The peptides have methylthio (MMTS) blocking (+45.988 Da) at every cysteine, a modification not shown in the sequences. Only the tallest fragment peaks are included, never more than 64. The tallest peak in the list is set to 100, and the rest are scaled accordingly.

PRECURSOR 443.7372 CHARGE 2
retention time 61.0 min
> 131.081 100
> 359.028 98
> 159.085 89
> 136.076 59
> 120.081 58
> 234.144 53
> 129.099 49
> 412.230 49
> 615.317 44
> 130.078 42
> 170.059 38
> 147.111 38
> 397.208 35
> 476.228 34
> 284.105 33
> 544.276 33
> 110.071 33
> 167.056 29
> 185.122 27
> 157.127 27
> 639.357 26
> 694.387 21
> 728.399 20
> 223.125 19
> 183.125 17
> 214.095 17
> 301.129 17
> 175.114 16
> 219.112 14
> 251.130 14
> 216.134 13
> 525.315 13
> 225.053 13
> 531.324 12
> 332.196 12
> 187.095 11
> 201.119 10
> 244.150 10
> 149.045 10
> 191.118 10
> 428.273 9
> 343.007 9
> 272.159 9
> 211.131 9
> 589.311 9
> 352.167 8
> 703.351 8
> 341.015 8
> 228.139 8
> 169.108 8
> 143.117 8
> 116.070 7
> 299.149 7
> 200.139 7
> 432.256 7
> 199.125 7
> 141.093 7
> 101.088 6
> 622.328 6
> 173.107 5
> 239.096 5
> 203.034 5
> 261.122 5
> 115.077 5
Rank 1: SALAFYSK
Match confidence: 0.50
Other possibilities: SAIAFYSK (0.50)
The I/L forms fit the peaks equally well.
Measured neutral mass: 885.460 Da
Labelled peaks (best match): 131.081 [a2]; 136.076 [immonium Y]; 120.081 [immonium F]; 234.144 [y2]; 615.317 [y5]; 147.111 [y1]; 397.208 [y3]; 544.276 [y4]; 728.399 [y6]; 216.134 [y2-H2O]; 332.196 [int LAF]; 272.159 [b3]

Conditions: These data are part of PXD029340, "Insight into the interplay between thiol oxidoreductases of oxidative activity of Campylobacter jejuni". The sample derives from Campylobacter jejuni subsp. jejuni 81116. Sample details: strain: 81116; genome: CP000814; material: cells; extract: periplasmic proteins (osmotic shock, TCA precipitation); medium: BHI with 5% fetal bovine serum; time: 16-18 h; setting: microaerobic, 37 °C. The proteins were cleaved with trypsin. Mass spectrometer used: Q Exactive.